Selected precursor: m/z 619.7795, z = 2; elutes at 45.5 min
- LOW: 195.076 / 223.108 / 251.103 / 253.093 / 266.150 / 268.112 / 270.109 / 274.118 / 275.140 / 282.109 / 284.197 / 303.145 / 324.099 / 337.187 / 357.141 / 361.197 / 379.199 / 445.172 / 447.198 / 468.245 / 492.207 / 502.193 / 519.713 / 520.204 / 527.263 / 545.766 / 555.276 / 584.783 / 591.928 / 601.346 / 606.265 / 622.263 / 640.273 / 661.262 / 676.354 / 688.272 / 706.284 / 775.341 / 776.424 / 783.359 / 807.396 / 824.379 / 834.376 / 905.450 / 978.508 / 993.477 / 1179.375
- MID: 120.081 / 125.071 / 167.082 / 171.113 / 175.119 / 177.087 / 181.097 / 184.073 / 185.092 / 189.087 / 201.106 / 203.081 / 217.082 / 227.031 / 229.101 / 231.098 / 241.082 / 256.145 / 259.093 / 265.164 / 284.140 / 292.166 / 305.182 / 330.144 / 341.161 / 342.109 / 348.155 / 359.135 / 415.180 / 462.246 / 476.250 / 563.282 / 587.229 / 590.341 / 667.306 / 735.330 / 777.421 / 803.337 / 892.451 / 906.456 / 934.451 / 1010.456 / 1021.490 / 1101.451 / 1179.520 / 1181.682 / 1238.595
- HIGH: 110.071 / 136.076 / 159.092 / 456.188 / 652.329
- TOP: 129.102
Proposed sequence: MPWGDPSYKSA
Estimated probability: 99%
Elemental formula: C56H79N13O17S; Monoisotopic mass: 1237.5438 Da; Error: +0.6 ppm; Protein match: E3 ubiquitin-protein ligase RNF166 (RNF166, Q96A37); Protein positions: 188-198
Fragment matches: 136.076 (Y immonium); 159.092 (W immonium); 177.087 (y2); 201.106 (a2); 229.101 (b2); 270.109 (int. GDP); 305.182 (y3); 330.144 (int. PSY-H2O); 341.161 (int. PWG); 348.155 (int. PSY); 357.141 (int. GDPS); 359.135 (int. WGD); 379.199 (int. SYK); 415.180 (b3); 456.188 (int. PWGD); 468.245 (y4); 476.250 (int. PSYK); 555.276 (y5); 563.282 (int. PSYKS); 587.229 (b5); 640.273 (int. PWGDPS); 652.329 (y6); 824.379 (y8); 1010.456 (y9)

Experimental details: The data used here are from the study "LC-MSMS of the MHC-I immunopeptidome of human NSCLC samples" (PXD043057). The sample derives from Homo sapiens. The sample: material: lung tumor tissue; clinical group: non-small cell lung carcinoma; extract: MHC class I immunoprecipitation (W6/32), eluted peptides. Undigested sample; no protease applied. The instrument was orbitrap.